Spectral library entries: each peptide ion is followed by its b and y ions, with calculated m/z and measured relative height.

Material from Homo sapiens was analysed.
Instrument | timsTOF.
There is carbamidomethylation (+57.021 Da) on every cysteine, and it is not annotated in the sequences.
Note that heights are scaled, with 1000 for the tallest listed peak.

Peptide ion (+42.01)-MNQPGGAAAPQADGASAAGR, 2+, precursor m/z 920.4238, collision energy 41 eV
    416.160;399 <b3>
    589.305;739 <y7>
    627.255;595 <b6>
    698.293;614 <b7>
    769.330;255 <b8>
    1000.481;1000 <y11>
    1071.518;654 <y12>
    1142.555;641 <y13>
    1424.688;274 <y17>

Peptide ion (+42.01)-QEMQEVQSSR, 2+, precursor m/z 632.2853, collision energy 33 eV
    300.119;473 <b2>
    349.183;630 <y3>
    431.159;281 <b3>
    477.242;1000 <y4>
    576.310;641 <y5>
    705.353;616 <y6>
    833.411;438 <y7>
    964.452;749 <y8>
    1093.494;369 <y9>

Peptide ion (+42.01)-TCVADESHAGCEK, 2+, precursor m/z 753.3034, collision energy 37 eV
    304.096;333 <b2>
    403.165;658 <b3>
    474.202;757 <b4>
    493.208;297 <y4>
    564.245;478 <y5>
    589.229;279 <b5>
    701.304;658 <y6>
    718.271;469 <b6>
    788.336;631 <y7>
    917.378;487 <y8>
    1013.399;360 <b9>
    1032.405;865 <y9>
    1103.442;1000 <y10>
    1202.511;478 <y11>
    1230.451;342 <b11>
    1359.494;685 <b12>

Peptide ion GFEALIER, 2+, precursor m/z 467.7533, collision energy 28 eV
    205.097;321 <b2>
    304.162;350 <y2>
    334.140;234 <b3>
    405.177;176 <b4>
    417.246;584 <y3>
    530.330;90 <y4>
    601.367;350 <y5>
    631.345;179 <b6>
    730.409;1000 <y6>

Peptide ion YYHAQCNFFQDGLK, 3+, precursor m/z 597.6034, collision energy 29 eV
    260.197;267 <y2>
    317.218;472 <y3>
    354.190;751 <y6++>
    412.163;689 <b6++>
    432.245;833 <y4>
    464.193;776 <b3>
    469.185;789 <b7++>
    535.230;373 <b4>
    542.719;546 <b8++>
    560.304;963 <y5>
    564.761;1000 <y9++>
    616.253;596 <b9++>
    628.790;491 <y10++>
    663.289;373 <b5>
    664.309;578 <y11++>
    707.372;957 <y6>
    814.370;416 <y13++>
    823.319;323 <b6>
    854.441;391 <y7>
    937.362;373 <b7>
    968.484;453 <y8>
    1084.431;460 <b8>
    1231.499;230 <b9>
    1327.610;373 <y11>

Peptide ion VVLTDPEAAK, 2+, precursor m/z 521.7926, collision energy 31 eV
    289.187;357 <y3>
    413.276;211 <b4>
    418.230;136 <y4>
    515.282;1000 <y5>
    625.356;203 <b6>
    630.309;177 <y6>
    731.357;309 <y7>
    825.435;172 <b8>
    844.441;799 <y8>
    943.509;257 <y9>

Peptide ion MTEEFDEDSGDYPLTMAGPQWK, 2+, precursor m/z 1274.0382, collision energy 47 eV
    333.192;915 <y2>
    491.181;529 <b4>
    558.303;811 <y4>
    615.325;974 <y5>
    638.249;425 <b5>
    686.362;294 <y6>
    753.276;451 <b6>
    817.403;190 <y7>
    882.319;203 <b7>
    918.450;274 <y8>
    997.346;196 <b8>
    1084.378;216 <b9>
    1128.587;1000 <y10>
    1141.399;235 <b10>
    1256.426;693 <b11>
    1291.650;490 <y11>
    1419.489;196 <b12>
    1463.699;314 <y13>

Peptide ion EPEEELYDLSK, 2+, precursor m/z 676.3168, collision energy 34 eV
    227.103;637 <b2>
    234.145;532 <y2>
    347.229;418 <y3>
    462.256;602 <y4>
    614.230;229 <b5>
    625.319;1000 <y5>
    727.314;194 <b6>
    738.403;383 <y6>
    867.446;438 <y7>
    890.378;179 <b7>
    996.488;393 <y8>
    1118.489;164 <b9>
    1125.531;269 <y9>
    1222.584;234 <y10>

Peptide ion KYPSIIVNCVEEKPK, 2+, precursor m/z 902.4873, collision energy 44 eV
    501.303;803 <y4>
    589.334;371 <b5>
    702.419;1000 <b6>
    801.487;492 <b7>
    1102.556;1000 <y9>
    1512.809;985 <y13>

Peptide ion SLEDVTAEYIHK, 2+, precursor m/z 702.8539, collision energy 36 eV
    284.172;325 <y2>
    330.166;322 <b3>
    397.256;296 <y3>
    445.193;914 <b4>
    544.261;232 <b5>
    560.319;357 <y4>
    645.309;250 <b6>
    689.362;322 <y5>
    716.346;271 <b7>
    760.399;618 <y6>
    845.389;318 <b8>
    861.446;1000 <y7>
    960.515;350 <y8>
    1008.452;375 <b9>
    1075.542;475 <y9>
    1121.536;289 <b10>
    1204.584;189 <y10>